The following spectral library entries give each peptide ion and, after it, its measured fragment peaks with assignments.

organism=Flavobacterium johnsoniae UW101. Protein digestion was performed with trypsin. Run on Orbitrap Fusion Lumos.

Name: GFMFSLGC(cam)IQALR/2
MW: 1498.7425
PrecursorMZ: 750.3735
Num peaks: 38
129.1018 8
136.0748 5
154.6151 3
175.1181 19 y1+
177.1010 24 a2+
184.6895 3
195.0868 4
197.7730 4
205.0958 24 b2+
210.1412 4
222.2932 4
223.6940 5
240.1325 4
250.4213 4
251.1201 12 internal FM-CO
268.3249 5
279.1142 9 internal FM
291.1150 13
331.1422 4 internal LGC(cam)
336.1357 16 b3+
359.2380 12 y3+
373.1865 5
387.2006 7
422.2371 5
463.8116 4
487.2961 13 y4+
546.5159 4
600.3806 9 y5+
661.2808 5
726.4276 5
760.4094 19 y6+
817.4307 100 y7+
930.5135 43 y8+
997.4792 5
999.5377 5 y9-H2O+
1017.5441 81 y9+
1164.6110 39 y10+
1295.6543 7 y11+
Estimated probability: 99%

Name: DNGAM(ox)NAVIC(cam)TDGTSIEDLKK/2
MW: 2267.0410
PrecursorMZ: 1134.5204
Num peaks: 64
230.0761 18 b2+
242.1849 21 internal LK
243.1083 11 internal NGA
262.0844 25 internal M(ox)N
269.1227 12
275.2060 30 y2+
287.0973 32 b3+
313.1137 11
333.1210 41 internal AM(ox)N
341.1073 10 b4-NH3+
358.1342 24 b4+
358.1584 13 internal IED
388.2903 28 y3+
390.1428 13 internal NGAM(ox)
424.1447 13
432.1906 14 internal M(ox)NAV
445.1899 13 internal SIED
461.1784 11
470.1333 14
487.1609 10 b5-H2O+
488.1445 12 b5-NH3+
503.3166 27 y4+
505.1696 14 b5+
535.1784 10
538.1838 12
558.1945 12
574.1898 13
584.1740 11
585.1591 17
586.1904 18
592.2030 11
602.1838 26 b6-NH3+
609.2253 22
614.3444 14 y5-H2O+
626.2502 17 b7-CH4SO+
632.3582 38 y5+
644.3870 15
655.2112 21
656.1956 11
673.2210 44 b7-NH3+
690.2469 41 b7+
700.2756 11
718.2838 12
745.4420 20 y6+
772.2875 15 b8-NH3+
789.3144 19 b8+
831.3704 10
832.4720 28 y7+
972.5288 14 y9-H2O+
979.3594 12
990.5406 93 y9+
1074.4285 11
1092.4362 12
1105.5684 27 y10+
1117.5992 11
1206.6143 32 y11+
1348.6257 11 y12-H2O+
1349.6271 24 y12-NH3+
1366.6432 100 y12+
1461.7152 20 y13-H2O+
1479.7260 92 y13+
1578.7881 44 y14+
1649.8372 16 y15+
1763.8633 11 y16+
Estimated probability: 99%

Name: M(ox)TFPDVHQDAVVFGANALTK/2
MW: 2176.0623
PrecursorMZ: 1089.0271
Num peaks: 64
185.0912 21 b2-CH4SO+
205.0955 22 internal FG
213.0855 38 internal PD
248.1593 100 y2+
249.0894 85 b2+
284.1580 22
312.1541 38 internal PDV
314.1467 31 internal GANA
331.2066 19
343.1604 33
352.1309 21
360.1538 25 internal FPD
361.2426 56 y3+
378.1470 19 b3-H2O+
390.1758 26 internal FGAN
396.1571 61 b3+
421.2178 23
432.2804 39 y4+
449.2115 22 internal PDVH
461.2128 27
523.2599 21
546.3190 25 y5+
551.2560 39
579.7456 33 b10++
580.2394 18
583.2788 17
615.2844 17
617.3646 19 y6+
629.2785 18 b11++
650.3244 41
674.3823 39 y7+
691.1954 18
692.2953 18 internal PDVHQD
735.8875 31 y14++
752.3690 23
763.3309 25
785.4208 29 y15++
821.4467 56 y8+
834.4080 19 y16-NH3++
844.3689 24 b7+
862.4009 50
908.4280 21 b8-CH4SO+
920.5121 44 y9+
961.4695 33
965.4900 19
1059.5424 19
1094.4818 26 b10-CH4SO+
1095.4702 22
1108.5312 26
1158.4825 33 b10+
1166.5675 21
1193.5511 25 b11-CH4SO+
1205.6392 40 y12+
1206.6418 47 y12+ M+1
1237.5930 19
1239.6307 26
1257.5439 42 b11+
1292.6256 35 b12-CH4SO+
1333.7069 25 y13+
1350.6324 18
1356.6337 23 b12+
1357.6177 26
1470.7589 31 y14+
1569.8264 19 y15+
Estimated probability: 99%

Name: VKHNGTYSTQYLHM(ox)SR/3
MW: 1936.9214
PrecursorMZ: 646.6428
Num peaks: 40
166.6154 12
178.2100 21
181.6640 13
191.4536 15
204.7282 17
210.5448 14
220.8241 14
228.1685 21 b2+
231.1230 39
252.1078 33
259.6921 15
262.1499 18 y2+
262.5102 14
273.6244 23 y4++
277.5327 15
299.7521 16
376.0670 17
378.6233 17
380.8642 17
409.1846 26 y3+
482.2453 65 y4-CH4SO+
546.2424 59 y4+
549.5930 29
570.9222 27 y14+++
595.3278 25 y5-CH4SO+
633.2982 100
659.3253 34 y5+
730.3306 25 y12++
755.8564 23
758.3908 60 y6-CH4SO+
762.7771 23
787.3513 25 y13++
787.8537 27 y13++ M+1
822.3865 48 y6+
823.8826 27
886.4461 24 y7-CH4SO+
987.4975 24 y8-CH4SO+
1074.5266 26 y9-CH4SO+
1112.3635 19
1460.6794 21
Estimated probability: 99%

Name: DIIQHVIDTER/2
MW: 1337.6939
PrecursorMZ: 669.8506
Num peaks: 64
131.1170 5
158.0915 4 y1-NH3+
175.1180 30 y1+
177.0650 4
199.1796 3
201.1224 70 a2+
209.1385 13 internal HV-CO
220.1182 4
221.1023 6
225.1222 3
229.1173 54 b2+
231.0967 2 internal TE
237.1336 15 internal HV
242.1489 15 internal IQ
248.1134 6
249.0971 18
260.1955 3
266.1238 6 internal QH
287.1341 2 y2-NH3+
304.1600 3 y2+
319.1752 3
321.1545 3
332.2070 5
342.2009 13 b3+
347.1704 7
348.1652 10
350.2173 2 internal HVI
359.2273 3
361.1814 3
365.1910 5 internal QHV
379.2068 8 internal IQH
388.1814 3 y3-NH3+
405.2074 56 y3+
435.2255 24 y7++
465.2435 5 internal HVID
470.2593 4 b4+
478.2753 4 internal IQHV
490.2494 16 y8-H2O++
490.7447 13 y8-NH3++
499.2542 2 y8++
503.2079 3 y4-NH3+
520.2336 24 y4+
538.2787 4
555.7968 7 y9++
562.2967 4
575.2894 3
576.2763 3
579.3218 8 a5+
606.3581 38
607.3166 15 b5+
616.2927 3 y5-NH3+
633.3170 62 y5+
661.3433 3 parent-NH3++
678.3906 3 a6+
706.3842 10 b6+
732.3846 80 y6+
851.4329 3 y7-H2O+
852.4193 5 y7-NH3+
869.4423 100 y7+
979.4905 10 y8-H2O+
980.4757 31 y8-NH3+
997.4993 47 y8+
1075.5449 2
1110.5828 16 y9+
Estimated probability: 99%